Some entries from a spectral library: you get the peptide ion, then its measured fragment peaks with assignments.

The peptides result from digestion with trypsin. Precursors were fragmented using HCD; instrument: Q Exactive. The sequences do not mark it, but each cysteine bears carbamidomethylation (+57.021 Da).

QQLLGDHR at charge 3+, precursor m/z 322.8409
	70.066 <86>
	72.081 <428>
	84.045 <274> [Q-NH3 immonium]
	84.081 <39>
	86.097 <1000> [L/I immonium]
	96.773 <67>
	101.071 <52> [a1]
	102.055 <79>
	104.053 <27>
	110.071 <52> [H immonium]
	112.087 <39> [R-NH3 immonium]
	116.070 <33>
	129.065 <113>
	129.102 <215>
	143.117 <151>
	147.112 <32>
	156.592 <68> [y2++]
	157.096 <59>
	157.133 <47>
	158.092 <28> [y1-NH3]
	161.091 <27>
	171.112 <49>
	175.118 <257> [y1]
	183.112 <61>
	196.144 <91>
	197.127 <179>
	199.179 <45>
	201.122 <176>
	213.134 <27>
	214.104 <30> [y3++]
	214.154 <42>
	224.138 <33>
	225.122 <28>
	229.152 <50>
	239.112 <46> [b2-H2O]
	240.096 <68> [b2-NH3]
	242.615 <133> [y4++]
	256.650 <49>
	272.133 <43>
	286.139 <31> [int LGD]
	288.202 <59>
	289.160 <190>
	299.157 <74> [y5++]
	312.176 <179> [y2]
	313.191 <445>
	316.837 <40> [precursor-H2O+++]
	331.209 <62>
	352.195 <99> [b3-H2O]
	367.681 <39>
	399.233 <46>
	402.244 <265>
	411.223 <27>
	417.244 <43>
	418.239 <158>
	460.247 <33>
	474.264 <116>
	484.223 <153> [y4]
	488.281 <141>
	512.290 <55>
	513.283 <33>
	515.324 <35>
	531.283 <73>
	532.273 <41>
	545.326 <89>
Estimated confidence: confident, 99%